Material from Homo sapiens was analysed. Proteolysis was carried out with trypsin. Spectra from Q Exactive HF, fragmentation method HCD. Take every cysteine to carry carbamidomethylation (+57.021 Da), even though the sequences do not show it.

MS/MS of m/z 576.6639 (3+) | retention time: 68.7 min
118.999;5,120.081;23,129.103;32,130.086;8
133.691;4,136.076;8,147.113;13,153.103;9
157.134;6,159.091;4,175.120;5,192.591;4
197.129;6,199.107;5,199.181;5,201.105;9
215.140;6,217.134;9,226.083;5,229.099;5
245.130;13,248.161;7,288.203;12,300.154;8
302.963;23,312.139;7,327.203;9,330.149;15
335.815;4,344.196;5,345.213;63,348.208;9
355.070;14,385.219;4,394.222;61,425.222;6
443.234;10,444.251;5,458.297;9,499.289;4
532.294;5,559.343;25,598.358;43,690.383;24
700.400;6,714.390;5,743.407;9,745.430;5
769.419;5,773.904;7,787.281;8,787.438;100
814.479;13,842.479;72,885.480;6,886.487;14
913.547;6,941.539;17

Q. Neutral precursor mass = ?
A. M = (m/z − 1.00728) × 3 = 1726.970 Da.

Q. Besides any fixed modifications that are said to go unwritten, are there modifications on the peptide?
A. No, none to report.

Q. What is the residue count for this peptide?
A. Its length is 16 residues.

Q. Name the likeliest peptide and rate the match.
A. AKGLEVPFVPMTLPTK (0.99)

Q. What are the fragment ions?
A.
  120.081 immonium F
  129.103 y1-H2O
  130.086 y1-NH3
  147.113 y1
  197.129 internal VP
  199.107 internal PT
  201.105 internal PM-CO
  215.140 internal TL
  217.134 internal PF-CO
  229.099 internal PM
  245.130 internal PF
  248.161 y2
  300.154 internal GLE
  312.139 internal PMT-H2O
  327.203 y3-H2O
  330.149 internal PMT
  344.196 internal VPF
  345.213 y3
  348.208 b7 2+
  385.219 y7-H2O 2+
  394.222 y7 2+
  443.234 internal PMTL
  458.297 y4
  499.289 b5
  559.343 y5
  598.358 b6
  690.383 y6
  769.419 y7-H2O
  787.438 y7
  814.479 a8
  842.479 b8
  913.547 a9
  941.539 b9

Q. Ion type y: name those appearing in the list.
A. y1, y2, y3, y4, y5, y6 and y7.

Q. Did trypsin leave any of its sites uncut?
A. No cut occurred after K2, so the count is 1.

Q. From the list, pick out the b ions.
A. b5, b6, b7, b8 and b9.